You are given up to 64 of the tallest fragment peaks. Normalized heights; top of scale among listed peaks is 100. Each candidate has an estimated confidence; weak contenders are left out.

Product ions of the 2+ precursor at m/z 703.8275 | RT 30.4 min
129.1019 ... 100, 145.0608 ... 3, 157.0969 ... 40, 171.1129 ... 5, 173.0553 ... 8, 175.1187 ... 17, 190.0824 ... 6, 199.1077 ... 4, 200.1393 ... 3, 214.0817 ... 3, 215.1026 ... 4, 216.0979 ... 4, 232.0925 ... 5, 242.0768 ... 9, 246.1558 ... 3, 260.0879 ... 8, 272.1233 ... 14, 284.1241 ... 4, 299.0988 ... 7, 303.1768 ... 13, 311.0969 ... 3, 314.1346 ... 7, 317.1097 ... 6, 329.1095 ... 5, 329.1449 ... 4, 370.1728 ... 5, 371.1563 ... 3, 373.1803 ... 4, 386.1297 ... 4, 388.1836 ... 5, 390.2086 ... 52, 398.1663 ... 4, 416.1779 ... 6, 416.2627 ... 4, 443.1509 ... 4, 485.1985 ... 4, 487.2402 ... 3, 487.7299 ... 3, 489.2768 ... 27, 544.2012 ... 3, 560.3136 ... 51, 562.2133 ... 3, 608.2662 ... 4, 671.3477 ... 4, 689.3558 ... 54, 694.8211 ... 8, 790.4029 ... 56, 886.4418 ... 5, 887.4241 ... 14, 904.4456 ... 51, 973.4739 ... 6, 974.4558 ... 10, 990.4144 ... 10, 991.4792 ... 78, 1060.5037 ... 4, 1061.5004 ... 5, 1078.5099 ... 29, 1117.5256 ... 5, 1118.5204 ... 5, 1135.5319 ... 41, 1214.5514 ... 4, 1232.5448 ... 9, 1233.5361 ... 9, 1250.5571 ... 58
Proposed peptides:
1) GVDGSSNTEAVSGAR | 99%
PTMs: none | Chemical formula: C54H91N19O25 | Intensity explained: 90% | Cleavages seen: 13 of 14 | Source protein: Uncharacterized protein (Mp_1g10040, A0AAF6ANH6) | Location: 333-347 | Stretches of unproven order: G1-V2
Interpreted peaks: a_2 at 129.1019, y_10 at 991.4792, y_13 at 1250.5571, y_8 at 790.4029, y_7 at 689.3558, y_4 at 390.2086, y_9 at 904.4456, y_6 at 560.3136, y_12 at 1135.5319, b_2 at 157.0969, y_11 at 1078.5099, y_5 at 489.2768, y_1 at 175.1187, b_3 at 272.1233, y_9-NH3 at 887.4241, y_3 at 303.1768, y_10-NH3 at 974.4558, y_13-NH3 at 1233.5361, int(DGS-H2O) at 242.0768, b_14 at 1232.5448, int(DGS) at 260.0879, p-H2O++ at 694.8211, int(DG) at 173.0553, b_5 at 416.1779, y_10-H2O at 973.4739, int(GSS) at 232.0925, y_11-H2O isotope at 1061.5004, a_5 at 388.1836, y_12-H2O isotope at 1118.5204, y_9-H2O at 886.4418, y_12-H2O at 1117.5256, int(AV) at 171.1129, b_4 at 329.1449, y_11-H2O at 1060.5037, b_5-H2O at 398.1663, y_7-H2O at 671.3477, int(NT) at 216.0979, int(VD) at 215.1026, y_4-NH3 at 373.1803, b_6-H2O at 485.1985, int(GS) at 145.0608, y_10-H2O++ at 487.2402, int(GSS-H2O) at 214.0817, y_10-NH3++ at 487.7299, y_2 at 246.1558

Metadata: The sample comes from Marchantia polymorpha. The digesting enzyme was trypsin. How were the spectra acquired? On Orbitrap Exploris 480, using HCD.